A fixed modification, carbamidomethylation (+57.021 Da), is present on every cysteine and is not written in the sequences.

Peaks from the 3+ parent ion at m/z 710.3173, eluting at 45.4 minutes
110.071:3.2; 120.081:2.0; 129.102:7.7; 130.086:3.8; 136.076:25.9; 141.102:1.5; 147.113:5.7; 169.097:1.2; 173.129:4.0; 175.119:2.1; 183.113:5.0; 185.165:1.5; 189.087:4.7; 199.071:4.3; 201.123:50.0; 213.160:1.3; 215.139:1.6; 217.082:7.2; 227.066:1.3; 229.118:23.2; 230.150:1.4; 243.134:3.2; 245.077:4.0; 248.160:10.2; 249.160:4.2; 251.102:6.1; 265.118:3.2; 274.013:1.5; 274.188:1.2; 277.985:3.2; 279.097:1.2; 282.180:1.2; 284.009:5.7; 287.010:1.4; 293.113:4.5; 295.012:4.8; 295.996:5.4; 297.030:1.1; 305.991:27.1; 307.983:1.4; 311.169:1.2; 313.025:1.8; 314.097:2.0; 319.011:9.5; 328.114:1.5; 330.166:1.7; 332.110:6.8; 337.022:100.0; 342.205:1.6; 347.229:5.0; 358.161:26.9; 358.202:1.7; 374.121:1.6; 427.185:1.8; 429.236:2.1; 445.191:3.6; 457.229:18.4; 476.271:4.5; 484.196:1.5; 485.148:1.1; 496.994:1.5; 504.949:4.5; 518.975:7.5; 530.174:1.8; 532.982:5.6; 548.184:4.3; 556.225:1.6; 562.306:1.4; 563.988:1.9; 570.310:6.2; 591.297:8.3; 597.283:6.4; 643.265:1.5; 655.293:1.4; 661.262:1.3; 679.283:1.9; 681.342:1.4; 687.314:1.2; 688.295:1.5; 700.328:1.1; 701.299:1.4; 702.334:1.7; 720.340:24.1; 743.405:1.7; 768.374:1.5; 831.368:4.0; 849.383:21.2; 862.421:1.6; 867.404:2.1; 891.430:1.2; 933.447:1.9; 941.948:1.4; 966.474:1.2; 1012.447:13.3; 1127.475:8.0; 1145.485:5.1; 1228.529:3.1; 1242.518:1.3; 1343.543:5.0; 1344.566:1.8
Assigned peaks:
ion	m/z
y1	147.113
y2	248.160
y3	347.229
y4	476.271
y5	591.297
y6	720.340
y7	849.383
y8	1012.447
y9	1127.475
y10	1228.529
y11	1343.543
b2	229.118
b3	358.161
b4	457.229
b5	570.310
y1-18	129.102
y1-17	130.086
y2-18	230.150
y6-18	702.334
y7-18	831.368
b7-18	768.374
a2	201.123
a3	330.166
a4	429.236
VL-28 internal	185.165
SE-28 internal	189.087
SE-18 internal	199.071
VL internal	213.160
IE-28 internal	215.139
SE internal	217.082
ED-18 internal	227.066
IE internal	243.134
ED internal	245.077
DY-28 internal	251.102
YE-28 internal	265.118
DY internal	279.097
YE internal	293.113
SED-18 internal	314.097
SED internal	332.110
IEV internal	342.205
EED internal	374.121
LSED internal	445.191
imm Y	136.076
Top candidate: DIEVLSEDTDYEEDEVTK
Estimated probability: 0.99
Modifications: none
Formula: C89H137N19O41
Monoisotopic mass: 2127.9219 Da
Error: +3.8 ppm
Matched intensity: 56%
Source protein: AT-rich interactive domain-containing protein 4B (ARID4B, Q4LE39)
Species: Homo sapiens

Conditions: Sample origin: Homo sapiens. Digestion enzyme: trypsin. The experiment used HCD for fragmentation.